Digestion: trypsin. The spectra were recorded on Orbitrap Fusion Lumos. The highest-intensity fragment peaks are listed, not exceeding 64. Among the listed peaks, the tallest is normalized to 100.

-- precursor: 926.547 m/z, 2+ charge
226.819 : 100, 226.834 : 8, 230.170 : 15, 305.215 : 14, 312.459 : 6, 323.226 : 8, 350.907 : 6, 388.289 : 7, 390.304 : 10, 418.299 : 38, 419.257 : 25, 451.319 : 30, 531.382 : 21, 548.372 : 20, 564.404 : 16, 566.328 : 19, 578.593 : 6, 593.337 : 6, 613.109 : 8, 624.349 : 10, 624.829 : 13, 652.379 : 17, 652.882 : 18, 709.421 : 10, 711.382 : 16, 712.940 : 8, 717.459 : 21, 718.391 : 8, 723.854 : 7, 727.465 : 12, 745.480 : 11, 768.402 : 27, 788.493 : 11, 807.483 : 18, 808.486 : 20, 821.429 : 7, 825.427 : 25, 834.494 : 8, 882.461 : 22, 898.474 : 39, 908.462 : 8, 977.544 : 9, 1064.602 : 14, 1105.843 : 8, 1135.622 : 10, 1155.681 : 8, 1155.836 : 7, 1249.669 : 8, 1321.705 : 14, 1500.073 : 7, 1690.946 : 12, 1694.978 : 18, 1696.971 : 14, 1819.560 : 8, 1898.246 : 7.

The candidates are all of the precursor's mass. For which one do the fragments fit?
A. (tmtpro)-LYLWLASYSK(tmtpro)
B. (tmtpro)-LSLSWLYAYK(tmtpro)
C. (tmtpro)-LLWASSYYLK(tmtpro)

C. Per candidate, the matched b and y ions number 2 for A, 2 for B and 10 for C.

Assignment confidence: very strong, 99%
What each peak is: y1 451.319; y2 564.404; y3 727.465; y6 1064.602; y7 1135.622; y8 1321.705; b1 418.299; b2 531.382; b3 717.459; b4 788.493; a1 390.304; tag ion 305.215